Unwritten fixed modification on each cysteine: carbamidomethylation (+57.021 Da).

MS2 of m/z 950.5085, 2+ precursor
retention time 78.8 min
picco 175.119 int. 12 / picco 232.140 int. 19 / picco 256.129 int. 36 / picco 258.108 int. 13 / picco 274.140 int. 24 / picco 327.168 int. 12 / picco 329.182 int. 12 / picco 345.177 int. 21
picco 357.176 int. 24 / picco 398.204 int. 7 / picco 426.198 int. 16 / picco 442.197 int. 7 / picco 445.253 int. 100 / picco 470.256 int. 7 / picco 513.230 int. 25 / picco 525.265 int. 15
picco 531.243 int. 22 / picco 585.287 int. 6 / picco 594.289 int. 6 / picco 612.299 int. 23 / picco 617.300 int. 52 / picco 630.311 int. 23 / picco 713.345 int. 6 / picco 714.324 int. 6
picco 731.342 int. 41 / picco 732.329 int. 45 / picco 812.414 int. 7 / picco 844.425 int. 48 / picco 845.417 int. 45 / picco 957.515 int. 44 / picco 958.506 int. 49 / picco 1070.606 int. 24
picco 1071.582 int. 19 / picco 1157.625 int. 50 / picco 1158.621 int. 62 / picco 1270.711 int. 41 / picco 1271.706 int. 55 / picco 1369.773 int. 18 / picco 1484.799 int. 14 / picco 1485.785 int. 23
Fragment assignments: y1 +R = 175.12; y2 +G = 232.14; y5 +GGV = 445.25; y7 +GD = 617.30; y8 +N = 731.34; y9 +L = 844.43; y10 +L = 957.52; y11 +L = 1070.61; y12 +S = 1157.63; y13 +I = 1270.71; y14 +V = 1369.77; y15 +D = 1484.80; b3 +SSV = 274.14; b4 +A = 345.18; b6 +AD = 531.24; b7 +V = 630.31; y8-NH3 = 714.32; y10-H2O^2 = 470.26; b3-H2O = 256.13; b4-H2O = 327.17; b5-H2O = 398.20; b6-H2O = 513.23; b7-H2O = 612.30; b9-H2O = 812.41; AAD internal = 258.11; SVAA internal = 329.18; VAAD internal = 357.18; y12 13C = 1158.62; y13 13C = 1271.71
Best match: SSVAADVISLLLNGDGGVGR
Probability correct: 0.99
Other contenders: none
Calculated monoisotopic mass: 1899.0062 Da | Error: -2.0 ppm | Intensity explained: 78% | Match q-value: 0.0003 | Stretches of unproven order: S1-V3, G14-D15, G16-V18

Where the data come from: Source organism: Homo sapiens. The proteins underwent trypsin digestion. Analysis was carried out on Q Exactive HF.